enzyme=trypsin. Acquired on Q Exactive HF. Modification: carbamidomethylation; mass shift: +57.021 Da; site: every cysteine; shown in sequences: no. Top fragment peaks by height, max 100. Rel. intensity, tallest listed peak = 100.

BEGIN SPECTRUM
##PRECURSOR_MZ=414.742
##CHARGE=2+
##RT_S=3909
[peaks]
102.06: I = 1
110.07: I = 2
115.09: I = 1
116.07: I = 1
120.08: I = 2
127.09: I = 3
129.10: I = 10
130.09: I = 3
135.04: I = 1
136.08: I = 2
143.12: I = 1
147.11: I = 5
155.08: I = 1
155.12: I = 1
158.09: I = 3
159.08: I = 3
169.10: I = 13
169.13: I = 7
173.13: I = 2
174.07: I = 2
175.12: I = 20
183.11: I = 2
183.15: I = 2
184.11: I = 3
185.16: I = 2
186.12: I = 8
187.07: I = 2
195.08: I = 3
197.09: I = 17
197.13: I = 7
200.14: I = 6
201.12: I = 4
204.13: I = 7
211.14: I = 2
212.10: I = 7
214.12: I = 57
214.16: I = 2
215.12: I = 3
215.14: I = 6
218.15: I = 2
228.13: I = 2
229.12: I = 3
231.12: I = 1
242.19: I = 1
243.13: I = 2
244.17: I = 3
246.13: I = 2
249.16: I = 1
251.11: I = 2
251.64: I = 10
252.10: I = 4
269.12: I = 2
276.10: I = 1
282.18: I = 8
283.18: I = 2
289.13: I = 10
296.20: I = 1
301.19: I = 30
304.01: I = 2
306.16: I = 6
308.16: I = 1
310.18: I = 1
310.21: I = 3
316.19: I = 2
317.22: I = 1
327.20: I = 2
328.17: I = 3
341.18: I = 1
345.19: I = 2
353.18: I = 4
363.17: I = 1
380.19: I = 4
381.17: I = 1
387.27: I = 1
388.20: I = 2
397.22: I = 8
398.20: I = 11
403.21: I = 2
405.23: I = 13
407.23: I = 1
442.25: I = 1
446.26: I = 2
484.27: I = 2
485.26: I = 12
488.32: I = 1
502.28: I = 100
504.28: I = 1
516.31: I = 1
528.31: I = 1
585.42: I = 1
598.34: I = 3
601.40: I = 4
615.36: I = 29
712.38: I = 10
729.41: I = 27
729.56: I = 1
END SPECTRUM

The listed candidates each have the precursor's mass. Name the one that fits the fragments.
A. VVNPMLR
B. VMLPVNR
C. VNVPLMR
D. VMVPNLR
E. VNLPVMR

Selected: E, VNLPVMR.

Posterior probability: 0.99
Peaks accounted for: 502.28 (y4); 214.12 (b2); 615.36 (y5); 729.41 (y6); 175.12 (y1); 197.09 (b2-NH3); 405.23 (y3); 485.26 (y4-NH3); 712.38 (y6-NH3); 251.64 (y4++); 289.13 (y2-NH3); 186.12 (a2); 197.13 (internal PV); 169.13 (internal PV-CO); 200.14 (internal NL-CO); 306.16 (y2); 310.21 (internal LPV); 598.34 (y5-NH3); 328.17 (internal PVM); 158.09 (y1-NH3); 243.13 (y4-NH3++); 327.20 (b3); 211.14 (internal LP); 484.27 (y4-H2O); 183.15 (internal LP-CO); 228.13 (internal NL); 388.20 (y3-NH3); 407.23 (b4-NH3); 310.18 (b3-NH3); 231.12 (internal VM)